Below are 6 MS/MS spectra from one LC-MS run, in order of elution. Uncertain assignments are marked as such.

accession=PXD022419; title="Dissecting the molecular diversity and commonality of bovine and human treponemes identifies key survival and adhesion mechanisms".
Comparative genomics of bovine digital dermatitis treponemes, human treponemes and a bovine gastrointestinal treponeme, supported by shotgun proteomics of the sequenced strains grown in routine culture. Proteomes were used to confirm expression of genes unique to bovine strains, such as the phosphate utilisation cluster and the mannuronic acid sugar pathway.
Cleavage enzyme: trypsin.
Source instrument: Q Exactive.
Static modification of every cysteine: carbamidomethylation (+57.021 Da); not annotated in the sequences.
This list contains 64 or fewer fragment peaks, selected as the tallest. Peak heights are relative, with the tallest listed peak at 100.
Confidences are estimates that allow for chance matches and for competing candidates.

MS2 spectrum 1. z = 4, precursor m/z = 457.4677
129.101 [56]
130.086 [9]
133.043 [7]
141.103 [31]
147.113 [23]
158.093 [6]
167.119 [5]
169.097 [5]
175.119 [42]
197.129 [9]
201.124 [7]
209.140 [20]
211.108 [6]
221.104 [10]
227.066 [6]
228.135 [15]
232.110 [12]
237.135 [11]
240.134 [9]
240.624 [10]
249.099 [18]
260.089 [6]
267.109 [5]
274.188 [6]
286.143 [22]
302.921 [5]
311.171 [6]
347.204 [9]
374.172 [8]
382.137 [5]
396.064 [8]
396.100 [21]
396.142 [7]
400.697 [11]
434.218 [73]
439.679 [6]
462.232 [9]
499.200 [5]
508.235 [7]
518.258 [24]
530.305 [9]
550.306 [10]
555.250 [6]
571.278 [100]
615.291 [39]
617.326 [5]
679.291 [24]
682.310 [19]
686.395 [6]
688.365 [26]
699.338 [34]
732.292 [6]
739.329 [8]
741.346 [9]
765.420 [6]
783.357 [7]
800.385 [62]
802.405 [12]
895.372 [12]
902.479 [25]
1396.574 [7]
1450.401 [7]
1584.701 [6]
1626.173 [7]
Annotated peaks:
| m/z | ion |
|---|---|
| 175.119 | y1 +R |
| 274.188 | y2 +V |
| 434.218 | y3 +C |
| 571.278 | y4 +H |
| 286.143 | y4^2 |
| 699.338 | y5 +Q |
| 800.385 | y6 +T |
| 400.697 | y6^2 |
| 158.093 | y1-NH3 |
| 682.310 | y5-NH3 |
| 783.357 | y6-NH3 |
| 508.235 | b4-NH3 |
| 895.372 | b8-H2O |
| 201.124 | SI internal |
| 249.099 | HE-H2O internal |
| 260.089 | DGS internal |
| 267.109 | HE internal |
| 382.137 | HED internal |
| 133.043 | imm C(cam) |
Peptide call: KMQHEDGSITQHCVR at M+1
Estimated probability: 0.90
Alternative assignments: -
Monoisotopic mass: 1824.8359 Da
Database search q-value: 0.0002
Order not fixed by the main ion series: K1-I9

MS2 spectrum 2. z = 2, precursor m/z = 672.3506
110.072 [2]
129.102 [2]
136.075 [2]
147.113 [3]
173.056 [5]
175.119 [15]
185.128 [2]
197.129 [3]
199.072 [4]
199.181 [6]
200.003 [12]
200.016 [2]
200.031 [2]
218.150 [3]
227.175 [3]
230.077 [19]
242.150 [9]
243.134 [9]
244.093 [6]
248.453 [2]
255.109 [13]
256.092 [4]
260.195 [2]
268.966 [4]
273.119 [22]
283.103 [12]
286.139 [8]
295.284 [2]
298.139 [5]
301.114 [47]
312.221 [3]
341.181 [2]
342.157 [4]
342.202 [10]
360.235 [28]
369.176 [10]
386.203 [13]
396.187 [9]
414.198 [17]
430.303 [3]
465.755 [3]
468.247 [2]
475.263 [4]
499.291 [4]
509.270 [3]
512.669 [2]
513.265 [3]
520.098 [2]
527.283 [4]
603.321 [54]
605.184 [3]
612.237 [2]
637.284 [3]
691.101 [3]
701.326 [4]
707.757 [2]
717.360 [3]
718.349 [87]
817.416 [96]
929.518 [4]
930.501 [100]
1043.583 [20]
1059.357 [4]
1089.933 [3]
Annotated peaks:
| m/z | ion |
|---|---|
| 175.119 | y1 +R |
| 360.235 | y3 +GK |
| 475.263 | y4 +D |
| 603.321 | y5 +Q |
| 718.349 | y6 +N[Deamidated] |
| 817.416 | y7 +V |
| 930.501 | y8 +L |
| 465.755 | y8^2 |
| 1043.583 | y9 +I |
| 173.056 | b2 +GD |
| 230.077 | b3 +G |
| 301.114 | b4 +A |
| 414.198 | b5 +I |
| 527.283 | b6 +L |
| 701.326 | y6-NH3 |
| 283.103 | b4-H2O |
| 396.187 | b5-H2O |
| 509.270 | b6-H2O |
| 273.119 | a4 |
| 386.203 | a5 |
| 499.291 | a6 |
| 185.128 | AI internal |
| 199.181 | IL-CO internal |
| 227.175 | IL internal |
| 242.150 | GAI internal |
| 244.093 | N[Deamidated]Q internal |
Peptide call: GDGAILVN[Deamidated]QDGKR
Estimated probability: 0.98
Alternative assignments: -
Monoisotopic mass: 1342.6841 Da
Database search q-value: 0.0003
Order not fixed by the main ion series: G1-D2, G11-K12

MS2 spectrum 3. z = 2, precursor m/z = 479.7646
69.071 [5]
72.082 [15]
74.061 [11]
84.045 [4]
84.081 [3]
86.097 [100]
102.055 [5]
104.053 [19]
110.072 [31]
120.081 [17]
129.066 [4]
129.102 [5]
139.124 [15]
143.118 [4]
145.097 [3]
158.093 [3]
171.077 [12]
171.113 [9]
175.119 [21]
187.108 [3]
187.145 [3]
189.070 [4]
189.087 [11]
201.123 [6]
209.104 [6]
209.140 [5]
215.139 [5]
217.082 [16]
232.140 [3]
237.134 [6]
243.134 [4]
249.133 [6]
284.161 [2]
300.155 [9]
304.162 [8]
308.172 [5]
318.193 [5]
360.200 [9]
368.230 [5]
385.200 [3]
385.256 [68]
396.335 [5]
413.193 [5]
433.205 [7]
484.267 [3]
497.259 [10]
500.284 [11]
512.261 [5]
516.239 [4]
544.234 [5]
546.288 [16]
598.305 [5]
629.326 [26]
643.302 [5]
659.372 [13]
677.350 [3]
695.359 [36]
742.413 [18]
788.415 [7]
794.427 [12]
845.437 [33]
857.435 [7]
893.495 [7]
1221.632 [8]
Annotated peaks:
| m/z | ion |
|---|---|
| 175.119 | y1 +R |
| 304.162 | y2 +E |
| 433.205 | y3 +E |
| 546.288 | y4 +L |
| 659.372 | y5 +L |
| 788.415 | y6 +E |
| 845.437 | y7 +G |
| 171.113 | b2 +IG |
| 300.155 | b3 +E |
| 158.093 | y1-NH3 |
| 143.118 | a2 |
| 84.045 | imm E-H2O |
| 86.097 | imm L/I |
| 102.055 | imm E |
Peptide call: IGELLEER
Estimated probability: 0.99
Alternative assignments: -
Monoisotopic mass: 957.5131 Da
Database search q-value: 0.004
Peptide ends: one end was not made by the enzyme
Order not fixed by the main ion series: none

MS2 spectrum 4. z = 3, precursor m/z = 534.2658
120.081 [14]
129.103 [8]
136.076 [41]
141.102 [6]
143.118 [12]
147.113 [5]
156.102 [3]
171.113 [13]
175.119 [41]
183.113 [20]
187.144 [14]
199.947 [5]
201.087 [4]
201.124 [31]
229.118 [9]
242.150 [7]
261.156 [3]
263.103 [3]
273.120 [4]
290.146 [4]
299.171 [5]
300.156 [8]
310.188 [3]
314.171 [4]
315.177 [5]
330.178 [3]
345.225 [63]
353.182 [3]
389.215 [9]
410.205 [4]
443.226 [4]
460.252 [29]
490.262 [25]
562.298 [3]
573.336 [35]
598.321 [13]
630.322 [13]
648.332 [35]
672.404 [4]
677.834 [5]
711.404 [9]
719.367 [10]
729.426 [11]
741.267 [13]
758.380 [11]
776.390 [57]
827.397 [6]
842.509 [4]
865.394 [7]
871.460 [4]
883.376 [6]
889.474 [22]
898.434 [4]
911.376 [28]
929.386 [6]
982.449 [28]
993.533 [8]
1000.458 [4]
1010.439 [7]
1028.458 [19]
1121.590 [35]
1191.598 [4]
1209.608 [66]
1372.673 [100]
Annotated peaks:
| m/z | ion |
|---|---|
| 175.119 | y1 +R |
| 345.225 | y3 +GI |
| 460.252 | y4 +D |
| 573.336 | y5 +L |
| 672.404 | y6 +V |
| 729.426 | y7 +G |
| 842.509 | y8 +I |
| 993.533 | y9 +E[Cation:Na] |
| 1209.608 | y11 +SE |
| 1372.673 | y12 +Y |
| 229.118 | b2 +EV |
| 929.386 | b8 |
| 1028.458 | b9 +V |
| 443.226 | y4-NH3 |
| 1191.598 | y11-H2O |
| 677.834 | y12-H2O^2 |
| 741.267 | b6-H2O |
| 911.376 | b8-H2O |
| 1010.439 | b9-H2O |
| 201.124 | a2 |
| 1000.458 | a9 |
| 143.118 | IG-CO internal |
| 171.113 | IG internal |
| 136.076 | imm Y |
Peptide call: EVYSEEIGVLDGIR plus a sodium ion in place of a proton (+21.982 Da), site not determined
Estimated probability: 0.90
Alternative assignments: -

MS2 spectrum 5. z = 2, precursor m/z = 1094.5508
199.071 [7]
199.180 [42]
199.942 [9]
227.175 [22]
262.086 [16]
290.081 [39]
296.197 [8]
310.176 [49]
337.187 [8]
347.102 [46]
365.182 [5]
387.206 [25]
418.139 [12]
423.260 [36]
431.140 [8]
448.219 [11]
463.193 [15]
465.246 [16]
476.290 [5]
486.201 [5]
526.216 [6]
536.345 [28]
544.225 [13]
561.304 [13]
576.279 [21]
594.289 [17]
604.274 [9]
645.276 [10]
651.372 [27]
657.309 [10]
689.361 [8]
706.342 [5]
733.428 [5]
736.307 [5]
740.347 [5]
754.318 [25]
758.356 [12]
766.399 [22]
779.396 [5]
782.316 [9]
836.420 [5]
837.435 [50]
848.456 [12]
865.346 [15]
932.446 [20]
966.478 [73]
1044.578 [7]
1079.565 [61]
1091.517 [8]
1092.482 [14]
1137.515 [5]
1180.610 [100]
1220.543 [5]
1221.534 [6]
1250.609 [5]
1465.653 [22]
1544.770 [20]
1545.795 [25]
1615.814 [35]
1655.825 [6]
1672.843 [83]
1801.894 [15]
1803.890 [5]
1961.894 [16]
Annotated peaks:
| m/z | ion |
|---|---|
| 310.176 | y2 +YK |
| 423.260 | y3 +L |
| 536.345 | y4 +I |
| 651.372 | y5 +D |
| 766.399 | y6 +D |
| 837.435 | y7 +A |
| 966.478 | y8 +E |
| 1079.565 | y9 +L |
| 1180.610 | y10 +T |
| 1615.814 | y15 |
| 1672.843 | y16 +G |
| 1801.894 | y17 +E |
| 227.175 | b2 +LI |
| 387.206 | b3 +C |
| 1655.825 | y16-NH3 |
| 1091.517 | b11-H2O |
| 199.180 | a2 |
| 262.086 | CE-CO internal |
| 290.081 | CE internal |
| 347.102 | CEG internal |
| 365.182 | N[Ammonia-loss]GPI internal |
| 418.139 | CEGA internal |
| 431.140 | EADD internal |
Peptide call: LICEGAN[Ammonia-loss]GPITLEADDILYK
Estimated probability: 0.40
Alternative assignments: anything else, 0.60

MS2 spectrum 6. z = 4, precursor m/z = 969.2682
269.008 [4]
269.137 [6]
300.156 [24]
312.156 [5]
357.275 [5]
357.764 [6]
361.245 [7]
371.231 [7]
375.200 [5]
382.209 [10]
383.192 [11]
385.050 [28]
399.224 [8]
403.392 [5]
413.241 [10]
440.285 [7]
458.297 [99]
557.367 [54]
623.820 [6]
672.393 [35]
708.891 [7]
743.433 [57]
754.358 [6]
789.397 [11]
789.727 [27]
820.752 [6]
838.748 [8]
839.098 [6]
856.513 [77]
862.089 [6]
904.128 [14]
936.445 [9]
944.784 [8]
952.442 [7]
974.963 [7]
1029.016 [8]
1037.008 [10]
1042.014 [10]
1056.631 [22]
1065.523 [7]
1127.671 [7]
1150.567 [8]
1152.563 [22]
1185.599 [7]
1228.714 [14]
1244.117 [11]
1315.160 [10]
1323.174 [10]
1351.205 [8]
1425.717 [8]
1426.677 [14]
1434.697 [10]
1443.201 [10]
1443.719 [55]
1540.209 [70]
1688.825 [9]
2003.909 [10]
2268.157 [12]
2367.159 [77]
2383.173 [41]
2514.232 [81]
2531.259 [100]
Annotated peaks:
| m/z | ion |
|---|---|
| 361.245 | y3 +TIK |
| 458.297 | y4 +P |
| 557.367 | y5 +V |
| 672.393 | y6 +D |
| 743.433 | y7 +A |
| 856.513 | y8 +L |
| 1056.631 | y10 +SI |
| 1127.671 | y11 +A |
| 1228.714 | y12 +T |
| 2531.259 | b23 |
| 440.285 | y4-H2O |
| 312.156 | b3-NH3 |
| 382.209 | b4-H2O |
| 383.192 | b4-NH3 |
| 1042.014 | b19-NH3^2 |
| 2367.159 | b22-NH3 |
| 2514.232 | b23-NH3 |
| 1443.719 | b27-NH3^2 |
| 300.156 | AVE internal |
| 399.224 | LADV internal |
| 413.241 | ILAD internal |
Peptide call: QSIALAAVEHQDLETVQHEGLNFITASILADVPTIK at M+2
Estimated probability: 0.85
Alternative assignments: anything else, 0.15
Monoisotopic mass: 3871.0367 Da
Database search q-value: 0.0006
Order not fixed by the main ion series: Q1-F23, S27-I28, T34-K36